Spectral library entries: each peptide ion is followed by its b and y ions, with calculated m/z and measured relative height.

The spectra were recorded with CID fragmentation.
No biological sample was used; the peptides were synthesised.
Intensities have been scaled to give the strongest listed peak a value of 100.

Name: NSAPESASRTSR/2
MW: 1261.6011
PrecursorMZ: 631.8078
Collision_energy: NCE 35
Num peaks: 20
202.082 15 b2
262.151 4 y2
273.119 14 b3
339.188 9 y6++
363.199 8 y3
382.704 34 y7++
495.752 100 y9++
499.215 3 b5
519.300 9 y4
531.270 51 y10++
586.247 15 b6
606.332 25 y5
657.284 3 b7
677.369 8 y6
764.401 11 y7
893.444 6 y8
900.417 10 b9
990.496 4 y9
1001.465 6 b10
1088.497 14 b11

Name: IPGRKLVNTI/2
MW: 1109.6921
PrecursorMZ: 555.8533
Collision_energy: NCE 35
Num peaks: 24
211.144 1 b2
233.150 3 y2
268.166 1 b3
333.227 1 b6++
344.224 1 y6++
347.193 1 y3
382.761 1 b7++
422.274 1 y7++
424.267 6 b4
439.782 11 b8++
446.261 2 y4
450.785 6 y8++
490.306 37 b9++
499.311 100 y9++
552.362 1 b5
559.345 1 y5
665.446 7 b6
687.440 1 y6
764.514 15 b7
843.541 1 y7
878.557 3 b8
900.562 4 y8
979.605 1 b9
997.615 3 y9

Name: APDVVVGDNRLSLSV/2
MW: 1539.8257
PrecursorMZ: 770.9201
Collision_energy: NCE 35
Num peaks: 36
284.124 9 b3
318.202 2 y3
383.193 16 b4
405.234 2 y4
452.248 1 y8++
480.759 1 y9++
482.261 27 b5
512.265 3 b10++
518.318 2 y5
530.293 1 y10++
568.807 3 b11++
579.828 1 y11++
581.329 25 b6
612.323 10 b12++
629.362 1 y12++
638.351 6 b7
668.865 30 b13++
674.420 4 y6
686.875 1 y13++
712.381 26 b14++
735.402 8 y14++
753.378 16 b8
788.462 19 y7
867.421 1 b9
903.489 15 y8
960.511 100 y9
1023.522 9 b10
1059.579 74 y10
1136.606 18 b11
1158.648 30 y11
1223.638 14 b12
1257.716 4 y12
1336.722 11 b13
1372.743 3 y13
1423.754 1 b14
1469.796 1 y14

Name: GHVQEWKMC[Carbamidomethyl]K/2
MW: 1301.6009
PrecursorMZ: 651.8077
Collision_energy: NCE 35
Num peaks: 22
195.088 35 b2
276.132 15 b5++
294.156 52 b3
307.143 25 y2
369.172 1 b6++
422.215 20 b4
438.184 46 y3
441.204 3 y6++
498.740 5 b8++
551.257 44 b5
554.768 30 y8++
566.279 34 y4
578.755 22 b9++
623.297 23 y9++
737.337 49 b6
752.358 63 y5
865.432 35 b7
881.401 50 y6
996.472 25 b8
1009.459 87 y7
1108.528 100 y8
1156.503 17 b9

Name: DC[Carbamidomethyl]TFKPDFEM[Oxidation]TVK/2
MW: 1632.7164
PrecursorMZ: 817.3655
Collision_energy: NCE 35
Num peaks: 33
246.181 1 y2
276.065 9 b2
347.229 2 y3
375.168 1 b6++
377.113 9 b3
443.205 1 y7++
491.731 1 y8++
494.264 5 y4
506.216 21 b8++
524.181 6 b4
555.779 4 y9++
570.737 1 b9++
623.307 2 y5
629.313 3 y10++
644.255 2 b10++
652.276 4 b5
679.837 9 y11++
694.779 2 b11++
744.313 2 b12++
749.329 3 b6
759.852 71 y12++
770.375 16 y6
864.356 13 b7
885.402 2 y7
982.455 100 y8
1011.424 2 b8
1110.550 18 y9
1140.467 7 b9
1257.618 6 y10
1287.502 1 b10
1358.666 3 y11
1388.550 2 b11
1487.618 4 b12

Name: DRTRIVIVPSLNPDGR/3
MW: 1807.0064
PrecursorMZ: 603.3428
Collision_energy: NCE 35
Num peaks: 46
174.087 1 y3++
175.119 1 y1
187.095 1 b3++
222.614 1 y4++
232.140 30 y2
265.146 2 b4++
272.135 2 b2
321.688 1 b5++
336.177 1 y6++
347.167 1 y3
371.222 3 b6++
373.183 1 b3
427.764 7 b7++
428.220 7 y8++
444.220 3 y4
477.298 13 b8++
477.754 13 y9++
525.825 2 b9++
529.284 1 b4
534.296 1 y10++
558.263 4 y5
569.341 4 b10++
583.830 1 y11++
625.883 8 b11++
640.372 1 y12++
642.368 1 b5
671.347 3 y6
682.904 10 b12++
718.423 1 y13++
731.430 24 b13++
741.437 1 b6
758.379 4 y7
768.946 5 y14++
788.944 100 b14++
817.455 2 b15++
854.521 1 b7
855.432 23 y8
953.589 3 b8
954.500 3 y9
1050.642 1 b9
1067.584 1 y10
1137.674 1 b10
1166.653 1 y11
1250.758 1 b11
1279.737 1 y12
1364.801 1 b12

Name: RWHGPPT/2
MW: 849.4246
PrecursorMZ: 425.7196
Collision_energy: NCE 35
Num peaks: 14
217.118 24 y2
269.138 16 b4++
314.171 62 y3
317.664 93 b5++
343.188 20 b2
347.669 1 y6++
366.190 32 b6++
371.193 39 y4
480.247 85 b3
508.251 15 y5
537.268 100 b4
634.321 20 b5
694.331 1 y6
731.374 1 b6

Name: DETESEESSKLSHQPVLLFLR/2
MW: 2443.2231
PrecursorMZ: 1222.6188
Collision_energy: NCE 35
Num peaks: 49
346.124 1 b3
435.271 6 y3
475.167 1 b4
548.355 8 y4
562.199 1 b5
605.359 1 y10++
618.267 1 b11++
661.440 11 y5
661.783 11 b12++
691.242 1 b6
725.948 2 y12++
730.313 1 b13++
760.508 3 y6
769.464 2 y13++
794.342 1 b14++
812.980 8 y14++
820.284 4 b7
857.561 100 y7
877.502 9 y15++
892.403 1 b16++
907.316 3 b8
942.023 5 y16++
948.945 1 b17++
985.539 64 y17++
985.619 64 y8
994.348 2 b9
1005.487 1 b18++
1050.060 5 y18++
1079.021 2 b19++
1100.584 25 y19++
1122.443 43 b10
1122.678 43 y9
1135.563 2 b20++
1165.105 51 y20++
1209.710 53 y10
1235.527 10 b11
1322.559 58 b12
1322.794 58 y11
1450.889 17 y12
1459.618 19 b13
1537.921 13 y13
1587.677 39 b14
1624.953 15 y14
1684.730 1 b15
1753.996 5 y15
1783.798 5 b16
1883.039 1 y16
1896.882 6 b17
1970.071 1 y17

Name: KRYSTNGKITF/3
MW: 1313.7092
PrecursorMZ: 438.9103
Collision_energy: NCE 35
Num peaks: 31
143.105 1 b2++
166.086 46 y1
224.637 1 b3++
267.134 21 y2
268.153 12 b4++
283.171 2 y5++
285.203 2 b2
318.677 7 b5++
340.192 11 y6++
375.698 5 b6++
380.218 3 y3
404.209 3 b7++
434.232 2 y8++
448.267 1 b3
468.257 14 b8++
508.313 11 y4
515.764 18 y9++
524.799 31 b9++
535.299 4 b4
565.334 50 y5
575.322 100 b10++
593.814 11 y10++
636.346 3 b5
679.377 23 y6
750.389 1 b6
780.425 2 y7
807.411 2 b7
867.457 1 y8
935.506 1 b8
1030.520 1 y9
1048.590 1 b9

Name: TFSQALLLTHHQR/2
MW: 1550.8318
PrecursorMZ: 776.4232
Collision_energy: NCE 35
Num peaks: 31
249.123 3 b2
303.178 10 y2
336.155 2 b3
396.217 1 y6++
440.236 35 y3
452.759 2 y7++
464.214 2 b4
509.301 4 y8++
535.251 8 b5
544.820 5 y9++
556.809 1 b10++
577.295 66 y4
608.849 8 y10++
625.338 4 b11++
648.335 9 b6
652.365 56 y11++
678.343 100 y5
689.367 2 b12++
725.899 10 y12++
761.419 19 b7
791.427 89 y6
874.503 7 b8
904.511 86 y7
975.551 6 b9
1017.595 50 y8
1088.632 27 y9
1112.610 12 b10
1216.691 4 y10
1249.669 17 b11
1303.723 7 y11
1377.727 11 b12